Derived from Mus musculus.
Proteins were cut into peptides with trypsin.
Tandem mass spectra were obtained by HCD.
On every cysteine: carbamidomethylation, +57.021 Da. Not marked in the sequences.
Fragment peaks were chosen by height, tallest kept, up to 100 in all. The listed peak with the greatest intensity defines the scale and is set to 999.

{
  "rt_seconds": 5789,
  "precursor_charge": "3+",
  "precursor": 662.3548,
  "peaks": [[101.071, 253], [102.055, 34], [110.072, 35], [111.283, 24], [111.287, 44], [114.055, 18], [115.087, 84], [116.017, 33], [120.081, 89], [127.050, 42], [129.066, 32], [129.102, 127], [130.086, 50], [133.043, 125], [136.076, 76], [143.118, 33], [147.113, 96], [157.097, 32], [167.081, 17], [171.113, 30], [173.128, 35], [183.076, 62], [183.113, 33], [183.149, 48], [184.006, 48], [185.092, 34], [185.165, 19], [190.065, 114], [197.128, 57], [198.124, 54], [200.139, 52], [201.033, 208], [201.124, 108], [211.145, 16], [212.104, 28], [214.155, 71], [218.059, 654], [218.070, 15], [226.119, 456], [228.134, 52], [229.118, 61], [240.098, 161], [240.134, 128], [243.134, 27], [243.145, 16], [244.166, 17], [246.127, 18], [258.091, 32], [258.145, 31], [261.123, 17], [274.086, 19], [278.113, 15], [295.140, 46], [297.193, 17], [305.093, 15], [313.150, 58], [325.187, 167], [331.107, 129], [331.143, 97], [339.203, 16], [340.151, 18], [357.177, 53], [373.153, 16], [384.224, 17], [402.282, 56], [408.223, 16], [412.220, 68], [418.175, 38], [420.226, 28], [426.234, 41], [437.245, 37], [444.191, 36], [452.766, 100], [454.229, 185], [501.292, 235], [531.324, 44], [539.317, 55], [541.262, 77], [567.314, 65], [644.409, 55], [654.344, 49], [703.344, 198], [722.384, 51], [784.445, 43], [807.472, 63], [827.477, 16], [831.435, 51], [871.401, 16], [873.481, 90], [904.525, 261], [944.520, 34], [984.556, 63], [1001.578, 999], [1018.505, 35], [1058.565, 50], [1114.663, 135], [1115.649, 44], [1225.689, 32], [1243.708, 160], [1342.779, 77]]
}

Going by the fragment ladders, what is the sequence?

The precursor sits at m/z 662.3548 with charge 3+, so the neutral mass is 1984.043 Da.

y ladder, read from the C-terminal end, beginning with water plus a proton (19.018):
y1 147.113: +128.095 = K
y3 402.282: +255.169 = possibly R + V (order not shown)
y4 531.324: +129.042 = E
y5 644.409: +113.085 = L/I
y6 807.472: +163.063 = Y
y7 904.525: +97.053 = P
y8 1001.578: +97.053 = P
y9 1114.663: +113.085 = L/I
y10 1243.708: +129.045 = E
y11 1342.779: +99.071 = V
From the final y ion to the full peptide (MH+): 642.27 = residues not identified by this step

Start at 1.007 (a proton) and follow the b series from the N-terminus:
b2 218.059: +217.052 = possibly C(+57.02) + G (order not shown)
b3 331.143: +113.084 = L/I
b4 418.175: +87.032 = S
b? 871.401: +453.226 = residues not identified by this step

Joining the ladders at b 418.175 and y 1342.779: 225.10 = possibly P + Q (order not shown)

Together the steps give [217.052 Da]LS[225.10 Da]VELPPYLE[255.169 Da]K, with each open stretch written as its mass. Each L may be isoleucine.

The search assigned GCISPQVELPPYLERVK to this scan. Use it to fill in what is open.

- GC[Carbamidomethyl]: calculated 217.052, observed 217.052
- PQ: calculated 225.111, observed 225.10
- RV: calculated 255.170, observed 255.169
Total: 1984.045 Da calculated, 1984.043 Da from the precursor.

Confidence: confident
Labelled peaks:
immonium Q 101.071
immonium E 102.055
y1-H2O 129.102
y1-NH3 130.086
immonium C(cam) 133.043
immonium Y 136.076
y1 147.113
int. SP-CO 157.097
int. SP-H2O 167.081
int. IS-CO 173.128
int. IS-H2O 183.113
int. LP-CO 183.149
int. SP 185.092
a2 190.065
int. PQ-CO 198.124
int. QV-CO 200.139
int. IS 201.124
int. LP 211.145
b2 218.059
int. PQ 226.119
int. QV 228.134
int. VE 229.118
int. EL 243.134
int. PY 261.123
int. SPQ-H2O 295.140
int. SPQ 313.150
int. PQV 325.187
b3 331.143
int. QVE 357.177
y3 402.282
int. SPQV 412.220
b4 418.175
int. ISPQ 426.234
y7^2 452.766
int. PQVE 454.229
y8^2 501.292
y4 531.324
int. PQVEL 567.314
y5 644.409
y13^2 784.445
y6 807.472
b8 871.401
y7 904.525
y8-NH3 984.556
y8 1001.578
y9 1114.663
y10-H2O 1225.689
y10 1243.708
y11 1342.779